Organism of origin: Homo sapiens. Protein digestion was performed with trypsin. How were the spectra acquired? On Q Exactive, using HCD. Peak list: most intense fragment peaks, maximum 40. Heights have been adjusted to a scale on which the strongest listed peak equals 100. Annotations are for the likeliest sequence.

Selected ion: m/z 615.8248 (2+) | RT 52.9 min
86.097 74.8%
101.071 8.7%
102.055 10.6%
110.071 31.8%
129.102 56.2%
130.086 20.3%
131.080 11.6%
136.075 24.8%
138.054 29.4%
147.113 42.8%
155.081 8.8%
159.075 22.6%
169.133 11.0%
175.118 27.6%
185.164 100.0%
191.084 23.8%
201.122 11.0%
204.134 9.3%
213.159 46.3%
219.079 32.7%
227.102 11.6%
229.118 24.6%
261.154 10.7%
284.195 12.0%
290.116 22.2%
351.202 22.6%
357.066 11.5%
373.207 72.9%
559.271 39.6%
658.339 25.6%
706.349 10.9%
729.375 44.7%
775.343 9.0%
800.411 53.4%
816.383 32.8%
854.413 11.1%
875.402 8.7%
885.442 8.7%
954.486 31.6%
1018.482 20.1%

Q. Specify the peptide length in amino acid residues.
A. Length: 12 residues.

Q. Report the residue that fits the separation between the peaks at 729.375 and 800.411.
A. The gap comes to 71.036. The residue that fits is alanine (A), residue mass 71.037.

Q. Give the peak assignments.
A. y1 at 147.113, y3 at 373.207, y5 at 559.271, y6 at 658.339, y7 at 729.375, y8 at 800.411, y10 at 1018.482, b2 at 213.159, b3 at 284.195, y1-H2O at 129.102, y1-NH3 at 130.086, y10-CH4SO at 954.486, a2 at 185.164, int. AM(ox)-CO at 191.084, int. AM(ox) at 219.079, int. EP at 227.102, int. AM(ox)A at 290.116, imm. L/I at 86.097, imm. E at 102.055

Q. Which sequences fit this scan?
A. LVAM(ox)AAVGEPEK [0.99]

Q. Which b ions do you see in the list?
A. b2 and b3.

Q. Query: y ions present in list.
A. y1, y3, y5, y6, y7, y8 and y10.

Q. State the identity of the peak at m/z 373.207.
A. The m/z 373.207 peak is y3, meaning the last 3 residues (PEK), charge 1+.

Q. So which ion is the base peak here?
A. Identity of m/z 185.164: a2 - the first 2 residues (LV), charge 1+, minus CO.